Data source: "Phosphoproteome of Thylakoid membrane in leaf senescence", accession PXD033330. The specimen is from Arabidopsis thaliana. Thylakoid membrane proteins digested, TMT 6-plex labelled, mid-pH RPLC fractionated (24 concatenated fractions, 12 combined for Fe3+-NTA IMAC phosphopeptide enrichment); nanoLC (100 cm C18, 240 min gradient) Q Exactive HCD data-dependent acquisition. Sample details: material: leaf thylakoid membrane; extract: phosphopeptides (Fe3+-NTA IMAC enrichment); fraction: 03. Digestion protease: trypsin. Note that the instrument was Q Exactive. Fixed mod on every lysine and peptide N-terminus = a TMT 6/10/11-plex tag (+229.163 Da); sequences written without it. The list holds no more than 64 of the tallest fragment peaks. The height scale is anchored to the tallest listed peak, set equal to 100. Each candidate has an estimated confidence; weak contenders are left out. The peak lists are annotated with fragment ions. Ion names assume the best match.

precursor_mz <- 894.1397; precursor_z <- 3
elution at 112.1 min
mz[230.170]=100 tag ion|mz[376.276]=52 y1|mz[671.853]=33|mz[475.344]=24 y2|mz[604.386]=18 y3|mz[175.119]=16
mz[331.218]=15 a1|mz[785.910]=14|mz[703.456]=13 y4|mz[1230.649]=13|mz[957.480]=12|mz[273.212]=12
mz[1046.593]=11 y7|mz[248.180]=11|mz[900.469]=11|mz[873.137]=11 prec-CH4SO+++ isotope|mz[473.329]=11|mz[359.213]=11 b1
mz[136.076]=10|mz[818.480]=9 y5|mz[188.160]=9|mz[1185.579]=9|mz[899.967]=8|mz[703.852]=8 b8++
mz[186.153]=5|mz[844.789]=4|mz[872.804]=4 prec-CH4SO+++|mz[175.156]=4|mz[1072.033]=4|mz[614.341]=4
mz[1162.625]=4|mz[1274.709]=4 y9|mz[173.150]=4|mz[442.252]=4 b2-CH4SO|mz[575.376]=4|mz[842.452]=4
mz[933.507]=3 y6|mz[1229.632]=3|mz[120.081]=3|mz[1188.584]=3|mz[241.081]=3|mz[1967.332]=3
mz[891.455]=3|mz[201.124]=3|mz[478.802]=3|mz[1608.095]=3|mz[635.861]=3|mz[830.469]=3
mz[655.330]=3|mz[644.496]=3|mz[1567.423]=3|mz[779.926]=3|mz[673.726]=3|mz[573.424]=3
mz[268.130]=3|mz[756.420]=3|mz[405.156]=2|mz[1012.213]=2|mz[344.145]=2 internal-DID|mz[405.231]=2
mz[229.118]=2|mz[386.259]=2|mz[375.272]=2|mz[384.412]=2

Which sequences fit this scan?
EM(ox)QGKENDIDLDDVEVK, very strong

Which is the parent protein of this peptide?
V-type proton ATPase subunit a3 (VHA-a3, Q8W4S4), residues 93 to 109 (not unique: other genes encoding it, 3).

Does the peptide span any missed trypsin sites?
The chain stayed uncut after K5, which makes 1.

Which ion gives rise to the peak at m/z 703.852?
m/z: 703.852 | Ion: b8++ | Description: the first 8 residues (EMQGKEND), charge 2+

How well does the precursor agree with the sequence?
The calculated m/z is 894.1367, so the error is +3.4 ppm.